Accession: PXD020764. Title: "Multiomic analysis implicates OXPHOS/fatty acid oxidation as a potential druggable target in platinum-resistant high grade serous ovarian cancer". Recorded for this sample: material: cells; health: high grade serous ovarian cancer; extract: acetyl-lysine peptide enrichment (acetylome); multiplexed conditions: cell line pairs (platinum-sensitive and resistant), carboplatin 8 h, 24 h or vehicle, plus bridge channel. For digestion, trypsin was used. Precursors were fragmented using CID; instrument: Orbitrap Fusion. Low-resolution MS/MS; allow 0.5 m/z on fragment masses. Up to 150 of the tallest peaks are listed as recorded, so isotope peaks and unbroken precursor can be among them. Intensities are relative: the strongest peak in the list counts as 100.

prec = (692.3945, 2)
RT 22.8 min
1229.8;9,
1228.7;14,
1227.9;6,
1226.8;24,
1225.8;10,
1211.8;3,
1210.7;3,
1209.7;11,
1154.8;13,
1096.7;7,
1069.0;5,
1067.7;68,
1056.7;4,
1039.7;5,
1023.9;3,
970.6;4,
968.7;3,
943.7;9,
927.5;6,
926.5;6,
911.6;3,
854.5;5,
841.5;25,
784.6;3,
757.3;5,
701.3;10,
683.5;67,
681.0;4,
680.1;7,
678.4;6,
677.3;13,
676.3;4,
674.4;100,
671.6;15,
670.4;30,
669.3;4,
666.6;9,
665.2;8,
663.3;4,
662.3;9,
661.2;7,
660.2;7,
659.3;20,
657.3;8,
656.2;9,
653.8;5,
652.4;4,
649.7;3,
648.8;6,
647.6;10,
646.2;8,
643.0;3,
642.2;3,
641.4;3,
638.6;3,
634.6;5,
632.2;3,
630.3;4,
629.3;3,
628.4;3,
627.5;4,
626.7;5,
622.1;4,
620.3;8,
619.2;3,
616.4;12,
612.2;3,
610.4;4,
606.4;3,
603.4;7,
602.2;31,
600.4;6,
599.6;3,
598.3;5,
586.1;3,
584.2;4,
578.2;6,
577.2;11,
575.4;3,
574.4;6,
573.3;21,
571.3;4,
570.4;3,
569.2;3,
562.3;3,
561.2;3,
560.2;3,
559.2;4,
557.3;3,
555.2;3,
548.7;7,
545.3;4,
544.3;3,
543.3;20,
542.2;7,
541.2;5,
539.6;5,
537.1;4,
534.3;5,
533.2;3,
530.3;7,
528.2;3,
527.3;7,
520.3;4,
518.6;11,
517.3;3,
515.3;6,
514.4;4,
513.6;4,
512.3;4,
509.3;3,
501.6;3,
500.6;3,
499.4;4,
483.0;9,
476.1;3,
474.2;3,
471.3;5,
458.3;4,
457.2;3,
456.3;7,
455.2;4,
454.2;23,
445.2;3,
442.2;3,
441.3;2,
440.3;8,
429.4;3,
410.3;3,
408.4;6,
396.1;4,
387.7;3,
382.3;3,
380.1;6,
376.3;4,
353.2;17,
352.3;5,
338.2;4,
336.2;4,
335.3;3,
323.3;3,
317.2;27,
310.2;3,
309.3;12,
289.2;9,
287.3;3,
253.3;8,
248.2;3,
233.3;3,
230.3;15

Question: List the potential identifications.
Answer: [TMT6plex]-SPEGTPQK[Acetyl]IR
Estimated confidence: almost certain, 99%

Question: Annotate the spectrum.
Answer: 1067.7 = y9 | 317.2 = b1 | 841.5 = y7 | 543.3 = b3 | 1209.7 = b9 | 701.3 = b5 | 289.2 = a1 | 440.3 = y3-H2O | 926.5 = b7 | 600.4 = b4 | 515.3 = a3 | 458.3 = y3 | 970.6 = y8 | 544.3 = b3 isotope | 1210.7 = b9 isotope

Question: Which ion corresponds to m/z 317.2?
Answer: It is b1 at m/z 317.2: the first residue (S), charge 1+.

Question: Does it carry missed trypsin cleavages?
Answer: No site was missed.

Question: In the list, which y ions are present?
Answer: y3, y7, y8 and y9.

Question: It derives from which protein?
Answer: Zinc finger C3HC-type protein 1 (ZC3HC1, Q86WB0), residues 24 to 33.